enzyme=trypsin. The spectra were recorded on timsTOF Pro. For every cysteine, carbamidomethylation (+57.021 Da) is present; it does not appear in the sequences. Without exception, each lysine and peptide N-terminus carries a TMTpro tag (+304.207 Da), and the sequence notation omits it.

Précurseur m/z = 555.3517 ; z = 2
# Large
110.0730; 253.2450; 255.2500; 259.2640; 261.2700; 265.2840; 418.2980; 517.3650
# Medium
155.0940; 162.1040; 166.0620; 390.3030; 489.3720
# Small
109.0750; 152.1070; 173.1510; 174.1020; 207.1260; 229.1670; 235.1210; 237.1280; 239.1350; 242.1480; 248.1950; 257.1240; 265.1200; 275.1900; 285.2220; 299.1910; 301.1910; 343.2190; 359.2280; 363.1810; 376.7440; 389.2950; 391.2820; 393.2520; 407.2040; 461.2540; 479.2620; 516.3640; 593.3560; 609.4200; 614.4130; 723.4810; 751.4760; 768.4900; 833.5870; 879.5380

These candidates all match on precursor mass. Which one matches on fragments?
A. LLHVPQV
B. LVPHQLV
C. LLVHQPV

Candidate B, LVPHQLV. Tally of matched b and y ions: 1 for A, 6 for B and 1 for C.

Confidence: 0.95
Identified fragments:
* 110.0730 = imm. H
* 359.2280 = y3
* 390.3030 = a1
* 418.2980 = b1
* 479.2620 = y4-NH3
* 489.3720 = a2
* 517.3650 = b2
* 614.4130 = b3
* 723.4810 = a4
* 751.4760 = b4
* 879.5380 = b5